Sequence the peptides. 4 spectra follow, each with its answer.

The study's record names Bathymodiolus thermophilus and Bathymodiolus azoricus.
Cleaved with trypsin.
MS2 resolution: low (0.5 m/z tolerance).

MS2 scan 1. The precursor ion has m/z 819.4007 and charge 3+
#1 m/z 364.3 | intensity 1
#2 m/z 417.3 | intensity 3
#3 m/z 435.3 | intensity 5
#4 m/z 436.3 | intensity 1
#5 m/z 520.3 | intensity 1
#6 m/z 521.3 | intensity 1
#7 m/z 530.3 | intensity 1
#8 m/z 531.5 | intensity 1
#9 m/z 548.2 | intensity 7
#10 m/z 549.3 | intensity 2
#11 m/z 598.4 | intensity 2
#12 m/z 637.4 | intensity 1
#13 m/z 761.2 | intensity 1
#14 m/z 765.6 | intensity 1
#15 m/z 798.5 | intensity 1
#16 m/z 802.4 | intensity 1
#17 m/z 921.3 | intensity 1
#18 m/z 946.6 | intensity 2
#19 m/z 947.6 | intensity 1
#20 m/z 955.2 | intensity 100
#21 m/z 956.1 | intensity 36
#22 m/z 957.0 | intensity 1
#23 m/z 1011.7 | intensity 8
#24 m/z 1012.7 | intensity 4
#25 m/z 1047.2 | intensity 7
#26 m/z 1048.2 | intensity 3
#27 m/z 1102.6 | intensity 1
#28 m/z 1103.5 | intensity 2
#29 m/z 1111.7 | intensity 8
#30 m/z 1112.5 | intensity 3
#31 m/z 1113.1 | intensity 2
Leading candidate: SFEAIPYQNHNDIESIFYLR (strong, 90%)
Explained intensity: 67%
Peak identities:
#1 m/z 364.3 | intensity 1 | ann unknown
#2 m/z 417.3 | intensity 3 | ann b4-H2O
#3 m/z 435.3 | intensity 5 | ann b4
#4 m/z 436.3 | intensity 1 | ann b4+i
#5 m/z 520.3 | intensity 1 | ann unknown
#6 m/z 521.3 | intensity 1 | ann unknown
#7 m/z 530.3 | intensity 1 | ann unknown
#8 m/z 531.5 | intensity 1 | ann unknown
#9 m/z 548.2 | intensity 7 | ann b5
#10 m/z 549.3 | intensity 2 | ann b5+i
#11 m/z 598.4 | intensity 2 | ann unknown
#12 m/z 637.4 | intensity 1 | ann unknown
#13 m/z 761.2 | intensity 1 | ann unknown
#14 m/z 765.6 | intensity 1 | ann unknown
#15 m/z 798.5 | intensity 1 | ann unknown
#16 m/z 802.4 | intensity 1 | ann unknown
#17 m/z 921.3 | intensity 1 | ann unknown
#18 m/z 946.6 | intensity 2 | ann unknown
#19 m/z 947.6 | intensity 1 | ann unknown
#20 m/z 955.2 | intensity 100 | ann y15²⁺
#21 m/z 956.1 | intensity 36 | ann unknown
#22 m/z 957.0 | intensity 1 | ann unknown
#23 m/z 1011.7 | intensity 8 | ann y16²⁺
#24 m/z 1012.7 | intensity 4 | ann unknown
#25 m/z 1047.2 | intensity 7 | ann y17²⁺
#26 m/z 1048.2 | intensity 3 | ann unknown
#27 m/z 1102.6 | intensity 1 | ann unknown
#28 m/z 1103.5 | intensity 2 | ann unknown
#29 m/z 1111.7 | intensity 8 | ann y18²⁺
#30 m/z 1112.5 | intensity 3 | ann unknown
#31 m/z 1113.1 | intensity 2 | ann unknown

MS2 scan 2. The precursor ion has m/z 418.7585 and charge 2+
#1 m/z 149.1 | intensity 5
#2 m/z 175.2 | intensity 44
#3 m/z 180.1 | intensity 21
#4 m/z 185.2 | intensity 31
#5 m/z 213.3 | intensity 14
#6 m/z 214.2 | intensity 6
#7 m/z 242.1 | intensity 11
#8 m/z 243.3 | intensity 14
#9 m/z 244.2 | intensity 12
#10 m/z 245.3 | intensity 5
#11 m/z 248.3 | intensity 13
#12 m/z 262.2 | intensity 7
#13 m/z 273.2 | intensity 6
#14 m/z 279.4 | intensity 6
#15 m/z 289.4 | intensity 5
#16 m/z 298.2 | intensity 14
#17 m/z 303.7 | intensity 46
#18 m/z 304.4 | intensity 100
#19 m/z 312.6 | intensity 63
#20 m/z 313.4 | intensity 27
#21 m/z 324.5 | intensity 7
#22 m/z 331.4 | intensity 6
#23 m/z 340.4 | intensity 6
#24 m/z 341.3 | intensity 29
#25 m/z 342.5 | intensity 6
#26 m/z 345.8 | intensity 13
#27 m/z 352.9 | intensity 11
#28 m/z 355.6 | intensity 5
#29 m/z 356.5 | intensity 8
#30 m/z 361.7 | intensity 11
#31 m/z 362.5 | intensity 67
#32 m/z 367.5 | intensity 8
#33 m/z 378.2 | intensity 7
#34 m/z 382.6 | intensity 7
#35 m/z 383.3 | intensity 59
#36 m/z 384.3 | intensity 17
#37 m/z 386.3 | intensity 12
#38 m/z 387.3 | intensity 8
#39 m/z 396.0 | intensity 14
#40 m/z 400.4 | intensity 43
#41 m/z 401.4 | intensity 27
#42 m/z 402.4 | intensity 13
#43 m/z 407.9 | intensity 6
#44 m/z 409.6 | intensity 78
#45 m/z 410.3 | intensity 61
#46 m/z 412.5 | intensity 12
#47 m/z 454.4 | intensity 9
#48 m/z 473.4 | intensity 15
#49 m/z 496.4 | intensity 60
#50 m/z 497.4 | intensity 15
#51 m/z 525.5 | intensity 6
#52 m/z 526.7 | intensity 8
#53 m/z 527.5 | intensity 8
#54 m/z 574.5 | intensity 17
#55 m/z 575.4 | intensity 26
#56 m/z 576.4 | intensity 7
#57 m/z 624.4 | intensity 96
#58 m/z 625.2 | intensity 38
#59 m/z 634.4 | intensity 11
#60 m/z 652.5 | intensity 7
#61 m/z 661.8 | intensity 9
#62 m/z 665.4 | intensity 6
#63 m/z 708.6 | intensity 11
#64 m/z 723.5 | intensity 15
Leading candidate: LVQIAHR (strong, 95%)
Explained intensity: 43%
Peak identities:
#1 m/z 149.1 | intensity 5 | ann unknown
#2 m/z 175.2 | intensity 44 | ann y1
#3 m/z 180.1 | intensity 21 | ann unknown
#4 m/z 185.2 | intensity 31 | ann a2
#5 m/z 213.3 | intensity 14 | ann b2
#6 m/z 214.2 | intensity 6 | ann unknown
#7 m/z 242.1 | intensity 11 | ann unknown
#8 m/z 243.3 | intensity 14 | ann unknown
#9 m/z 244.2 | intensity 12 | ann unknown
#10 m/z 245.3 | intensity 5 | ann unknown
#11 m/z 248.3 | intensity 13 | ann unknown
#12 m/z 262.2 | intensity 7 | ann unknown
#13 m/z 273.2 | intensity 6 | ann unknown
#14 m/z 279.4 | intensity 6 | ann unknown
#15 m/z 289.4 | intensity 5 | ann unknown
#16 m/z 298.2 | intensity 14 | ann unknown
#17 m/z 303.7 | intensity 46 | ann unknown
#18 m/z 304.4 | intensity 100 | ann unknown
#19 m/z 312.6 | intensity 63 | ann unknown
#20 m/z 313.4 | intensity 27 | ann unknown
#21 m/z 324.5 | intensity 7 | ann unknown
#22 m/z 331.4 | intensity 6 | ann unknown
#23 m/z 340.4 | intensity 6 | ann unknown
#24 m/z 341.3 | intensity 29 | ann b3
#25 m/z 342.5 | intensity 6 | ann unknown
#26 m/z 345.8 | intensity 13 | ann unknown
#27 m/z 352.9 | intensity 11 | ann unknown
#28 m/z 355.6 | intensity 5 | ann unknown
#29 m/z 356.5 | intensity 8 | ann unknown
#30 m/z 361.7 | intensity 11 | ann unknown
#31 m/z 362.5 | intensity 67 | ann y6²⁺
#32 m/z 367.5 | intensity 8 | ann unknown
#33 m/z 378.2 | intensity 7 | ann unknown
#34 m/z 382.6 | intensity 7 | ann unknown
#35 m/z 383.3 | intensity 59 | ann y3
#36 m/z 384.3 | intensity 17 | ann y3+i
#37 m/z 386.3 | intensity 12 | ann unknown
#38 m/z 387.3 | intensity 8 | ann unknown
#39 m/z 396.0 | intensity 14 | ann unknown
#40 m/z 400.4 | intensity 43 | ann unknown
#41 m/z 401.4 | intensity 27 | ann unknown
#42 m/z 402.4 | intensity 13 | ann unknown
#43 m/z 407.9 | intensity 6 | ann unknown
#44 m/z 409.6 | intensity 78 | ann parent-H2O²⁺
#45 m/z 410.3 | intensity 61 | ann unknown
#46 m/z 412.5 | intensity 12 | ann unknown
#47 m/z 454.4 | intensity 9 | ann b4
#48 m/z 473.4 | intensity 15 | ann unknown
#49 m/z 496.4 | intensity 60 | ann y4
#50 m/z 497.4 | intensity 15 | ann y4+i
#51 m/z 525.5 | intensity 6 | ann b5
#52 m/z 526.7 | intensity 8 | ann unknown
#53 m/z 527.5 | intensity 8 | ann unknown
#54 m/z 574.5 | intensity 17 | ann unknown
#55 m/z 575.4 | intensity 26 | ann unknown
#56 m/z 576.4 | intensity 7 | ann unknown
#57 m/z 624.4 | intensity 96 | ann y5
#58 m/z 625.2 | intensity 38 | ann y5+i
#59 m/z 634.4 | intensity 11 | ann unknown
#60 m/z 652.5 | intensity 7 | ann unknown
#61 m/z 661.8 | intensity 9 | ann unknown
#62 m/z 665.4 | intensity 6 | ann unknown
#63 m/z 708.6 | intensity 11 | ann unknown
#64 m/z 723.5 | intensity 15 | ann y6

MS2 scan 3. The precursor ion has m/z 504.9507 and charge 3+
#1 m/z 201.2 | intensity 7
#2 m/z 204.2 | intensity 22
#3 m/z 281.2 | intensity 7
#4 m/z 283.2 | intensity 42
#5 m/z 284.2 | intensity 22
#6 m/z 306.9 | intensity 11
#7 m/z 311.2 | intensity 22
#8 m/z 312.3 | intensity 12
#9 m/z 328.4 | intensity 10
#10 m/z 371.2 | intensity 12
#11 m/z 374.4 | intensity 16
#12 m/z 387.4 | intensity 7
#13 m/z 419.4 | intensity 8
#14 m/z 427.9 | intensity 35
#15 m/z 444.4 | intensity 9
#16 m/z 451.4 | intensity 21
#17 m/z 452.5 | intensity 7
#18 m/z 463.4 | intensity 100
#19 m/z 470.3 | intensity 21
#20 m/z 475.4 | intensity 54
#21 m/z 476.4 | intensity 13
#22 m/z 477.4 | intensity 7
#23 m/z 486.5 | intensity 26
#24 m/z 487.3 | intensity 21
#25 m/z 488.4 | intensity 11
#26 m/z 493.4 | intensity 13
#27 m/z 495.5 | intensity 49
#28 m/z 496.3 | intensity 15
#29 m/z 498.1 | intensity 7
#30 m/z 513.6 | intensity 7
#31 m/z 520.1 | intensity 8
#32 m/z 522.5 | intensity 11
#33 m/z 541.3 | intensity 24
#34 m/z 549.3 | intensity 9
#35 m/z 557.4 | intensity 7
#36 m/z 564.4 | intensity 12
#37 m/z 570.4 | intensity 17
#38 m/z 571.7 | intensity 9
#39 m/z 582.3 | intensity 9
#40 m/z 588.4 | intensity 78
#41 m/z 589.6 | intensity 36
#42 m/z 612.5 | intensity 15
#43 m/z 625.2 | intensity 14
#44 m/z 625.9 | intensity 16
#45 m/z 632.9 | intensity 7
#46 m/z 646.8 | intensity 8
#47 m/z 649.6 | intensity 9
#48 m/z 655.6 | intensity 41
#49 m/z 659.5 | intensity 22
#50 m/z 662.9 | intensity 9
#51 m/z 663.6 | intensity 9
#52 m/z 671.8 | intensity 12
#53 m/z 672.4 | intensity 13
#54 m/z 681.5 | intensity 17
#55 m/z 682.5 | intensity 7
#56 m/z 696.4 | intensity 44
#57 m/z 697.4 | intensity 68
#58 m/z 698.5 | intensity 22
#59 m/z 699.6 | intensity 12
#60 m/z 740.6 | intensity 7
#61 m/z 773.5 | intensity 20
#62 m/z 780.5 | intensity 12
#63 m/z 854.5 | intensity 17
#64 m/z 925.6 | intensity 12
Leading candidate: VAAEVAAQNAITGIGK (very strong, 99%)
Explained intensity: 47%
Peak identities:
#1 m/z 201.2 | intensity 7 | ann unknown
#2 m/z 204.2 | intensity 22 | ann y2
#3 m/z 281.2 | intensity 7 | ann unknown
#4 m/z 283.2 | intensity 42 | ann unknown
#5 m/z 284.2 | intensity 22 | ann unknown
#6 m/z 306.9 | intensity 11 | ann unknown
#7 m/z 311.2 | intensity 22 | ann unknown
#8 m/z 312.3 | intensity 12 | ann unknown
#9 m/z 328.4 | intensity 10 | ann unknown
#10 m/z 371.2 | intensity 12 | ann b4
#11 m/z 374.4 | intensity 16 | ann y4
#12 m/z 387.4 | intensity 7 | ann y8²⁺
#13 m/z 419.4 | intensity 8 | ann unknown
#14 m/z 427.9 | intensity 35 | ann b9²⁺
#15 m/z 444.4 | intensity 9 | ann unknown
#16 m/z 451.4 | intensity 21 | ann y9²⁺
#17 m/z 452.5 | intensity 7 | ann unknown
#18 m/z 463.4 | intensity 100 | ann b10²⁺
#19 m/z 470.3 | intensity 21 | ann b5
#20 m/z 475.4 | intensity 54 | ann y5
#21 m/z 476.4 | intensity 13 | ann y5+i
#22 m/z 477.4 | intensity 7 | ann unknown
#23 m/z 486.5 | intensity 26 | ann unknown
#24 m/z 487.3 | intensity 21 | ann unknown
#25 m/z 488.4 | intensity 11 | ann unknown
#26 m/z 493.4 | intensity 13 | ann unknown
#27 m/z 495.5 | intensity 49 | ann unknown
#28 m/z 496.3 | intensity 15 | ann unknown
#29 m/z 498.1 | intensity 7 | ann unknown
#30 m/z 513.6 | intensity 7 | ann unknown
#31 m/z 520.1 | intensity 8 | ann b11²⁺
#32 m/z 522.5 | intensity 11 | ann y11²⁺
#33 m/z 541.3 | intensity 24 | ann b6
#34 m/z 549.3 | intensity 9 | ann unknown
#35 m/z 557.4 | intensity 7 | ann unknown
#36 m/z 564.4 | intensity 12 | ann unknown
#37 m/z 570.4 | intensity 17 | ann b12²⁺ or y6-H2O
#38 m/z 571.7 | intensity 9 | ann unknown
#39 m/z 582.3 | intensity 9 | ann unknown
#40 m/z 588.4 | intensity 78 | ann y6
#41 m/z 589.6 | intensity 36 | ann unknown
#42 m/z 612.5 | intensity 15 | ann b7
#43 m/z 625.2 | intensity 14 | ann unknown
#44 m/z 625.9 | intensity 16 | ann unknown
#45 m/z 632.9 | intensity 7 | ann unknown
#46 m/z 646.8 | intensity 8 | ann unknown
#47 m/z 649.6 | intensity 9 | ann unknown
#48 m/z 655.6 | intensity 41 | ann b14²⁺
#49 m/z 659.5 | intensity 22 | ann y7
#50 m/z 662.9 | intensity 9 | ann unknown
#51 m/z 663.6 | intensity 9 | ann unknown
#52 m/z 671.8 | intensity 12 | ann y14²⁺
#53 m/z 672.4 | intensity 13 | ann unknown
#54 m/z 681.5 | intensity 17 | ann unknown
#55 m/z 682.5 | intensity 7 | ann unknown
#56 m/z 696.4 | intensity 44 | ann unknown
#57 m/z 697.4 | intensity 68 | ann unknown
#58 m/z 698.5 | intensity 22 | ann unknown
#59 m/z 699.6 | intensity 12 | ann unknown
#60 m/z 740.6 | intensity 7 | ann b8
#61 m/z 773.5 | intensity 20 | ann y8
#62 m/z 780.5 | intensity 12 | ann unknown
#63 m/z 854.5 | intensity 17 | ann b9
#64 m/z 925.6 | intensity 12 | ann b10

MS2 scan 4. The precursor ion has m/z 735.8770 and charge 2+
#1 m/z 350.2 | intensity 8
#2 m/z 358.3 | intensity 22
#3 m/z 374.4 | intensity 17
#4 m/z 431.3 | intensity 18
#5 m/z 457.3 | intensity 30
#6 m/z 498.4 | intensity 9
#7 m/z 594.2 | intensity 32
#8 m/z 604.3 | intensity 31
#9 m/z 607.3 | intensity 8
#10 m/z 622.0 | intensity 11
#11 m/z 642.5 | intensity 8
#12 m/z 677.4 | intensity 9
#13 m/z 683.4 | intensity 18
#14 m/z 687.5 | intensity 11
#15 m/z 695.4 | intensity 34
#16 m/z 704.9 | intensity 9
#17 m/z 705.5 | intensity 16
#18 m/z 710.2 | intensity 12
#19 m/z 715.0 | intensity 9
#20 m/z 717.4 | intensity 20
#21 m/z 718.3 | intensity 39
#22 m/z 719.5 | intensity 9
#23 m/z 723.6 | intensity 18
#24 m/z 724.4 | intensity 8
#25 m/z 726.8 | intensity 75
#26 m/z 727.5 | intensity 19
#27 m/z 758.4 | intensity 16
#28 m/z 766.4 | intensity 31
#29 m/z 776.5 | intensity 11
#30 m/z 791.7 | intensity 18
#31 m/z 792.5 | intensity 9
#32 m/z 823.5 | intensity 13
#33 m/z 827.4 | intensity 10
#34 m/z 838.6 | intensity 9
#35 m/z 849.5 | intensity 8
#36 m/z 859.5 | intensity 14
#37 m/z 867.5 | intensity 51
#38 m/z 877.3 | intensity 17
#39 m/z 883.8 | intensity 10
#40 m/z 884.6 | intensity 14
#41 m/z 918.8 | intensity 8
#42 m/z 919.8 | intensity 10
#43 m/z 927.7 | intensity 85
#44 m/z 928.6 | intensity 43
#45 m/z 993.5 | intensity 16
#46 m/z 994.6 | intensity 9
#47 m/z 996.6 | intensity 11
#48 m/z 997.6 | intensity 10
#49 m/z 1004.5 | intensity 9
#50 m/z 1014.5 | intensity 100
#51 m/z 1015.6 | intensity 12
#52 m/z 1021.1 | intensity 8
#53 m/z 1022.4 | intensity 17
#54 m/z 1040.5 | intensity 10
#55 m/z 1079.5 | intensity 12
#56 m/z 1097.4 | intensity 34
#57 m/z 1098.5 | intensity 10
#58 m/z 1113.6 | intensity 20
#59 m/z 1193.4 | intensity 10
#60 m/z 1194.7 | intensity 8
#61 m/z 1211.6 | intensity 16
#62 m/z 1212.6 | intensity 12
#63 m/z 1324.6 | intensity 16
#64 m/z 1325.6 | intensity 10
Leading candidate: DLEVFTATYGNIK (very strong, 99%)
Explained intensity: 54%
Peak identities:
#1 m/z 350.2 | intensity 8 | ann unknown
#2 m/z 358.3 | intensity 22 | ann b3
#3 m/z 374.4 | intensity 17 | ann unknown
#4 m/z 431.3 | intensity 18 | ann y4
#5 m/z 457.3 | intensity 30 | ann b4
#6 m/z 498.4 | intensity 9 | ann unknown
#7 m/z 594.2 | intensity 32 | ann y5
#8 m/z 604.3 | intensity 31 | ann b5
#9 m/z 607.3 | intensity 8 | ann unknown
#10 m/z 622.0 | intensity 11 | ann y11²⁺
#11 m/z 642.5 | intensity 8 | ann unknown
#12 m/z 677.4 | intensity 9 | ann unknown
#13 m/z 683.4 | intensity 18 | ann unknown
#14 m/z 687.5 | intensity 11 | ann unknown
#15 m/z 695.4 | intensity 34 | ann y6
#16 m/z 704.9 | intensity 9 | ann unknown
#17 m/z 705.5 | intensity 16 | ann unknown
#18 m/z 710.2 | intensity 12 | ann unknown
#19 m/z 715.0 | intensity 9 | ann unknown
#20 m/z 717.4 | intensity 20 | ann unknown
#21 m/z 718.3 | intensity 39 | ann unknown
#22 m/z 719.5 | intensity 9 | ann unknown
#23 m/z 723.6 | intensity 18 | ann unknown
#24 m/z 724.4 | intensity 8 | ann unknown
#25 m/z 726.8 | intensity 75 | ann parent-H2O²⁺
#26 m/z 727.5 | intensity 19 | ann unknown
#27 m/z 758.4 | intensity 16 | ann b7-H2O
#28 m/z 766.4 | intensity 31 | ann y7
#29 m/z 776.5 | intensity 11 | ann b7
#30 m/z 791.7 | intensity 18 | ann unknown
#31 m/z 792.5 | intensity 9 | ann unknown
#32 m/z 823.5 | intensity 13 | ann unknown
#33 m/z 827.4 | intensity 10 | ann unknown
#34 m/z 838.6 | intensity 9 | ann unknown
#35 m/z 849.5 | intensity 8 | ann unknown
#36 m/z 859.5 | intensity 14 | ann b8-H2O
#37 m/z 867.5 | intensity 51 | ann y8
#38 m/z 877.3 | intensity 17 | ann b8
#39 m/z 883.8 | intensity 10 | ann unknown
#40 m/z 884.6 | intensity 14 | ann unknown
#41 m/z 918.8 | intensity 8 | ann unknown
#42 m/z 919.8 | intensity 10 | ann unknown
#43 m/z 927.7 | intensity 85 | ann unknown
#44 m/z 928.6 | intensity 43 | ann unknown
#45 m/z 993.5 | intensity 16 | ann unknown
#46 m/z 994.6 | intensity 9 | ann unknown
#47 m/z 996.6 | intensity 11 | ann unknown
#48 m/z 997.6 | intensity 10 | ann unknown
#49 m/z 1004.5 | intensity 9 | ann unknown
#50 m/z 1014.5 | intensity 100 | ann y9
#51 m/z 1015.6 | intensity 12 | ann y9+i
#52 m/z 1021.1 | intensity 8 | ann unknown
#53 m/z 1022.4 | intensity 17 | ann b9-H2O
#54 m/z 1040.5 | intensity 10 | ann b9
#55 m/z 1079.5 | intensity 12 | ann b10-H2O
#56 m/z 1097.4 | intensity 34 | ann b10
#57 m/z 1098.5 | intensity 10 | ann b10+i
#58 m/z 1113.6 | intensity 20 | ann y10
#59 m/z 1193.4 | intensity 10 | ann unknown
#60 m/z 1194.7 | intensity 8 | ann unknown
#61 m/z 1211.6 | intensity 16 | ann b11
#62 m/z 1212.6 | intensity 12 | ann b11+i
#63 m/z 1324.6 | intensity 16 | ann b12
#64 m/z 1325.6 | intensity 10 | ann b12+i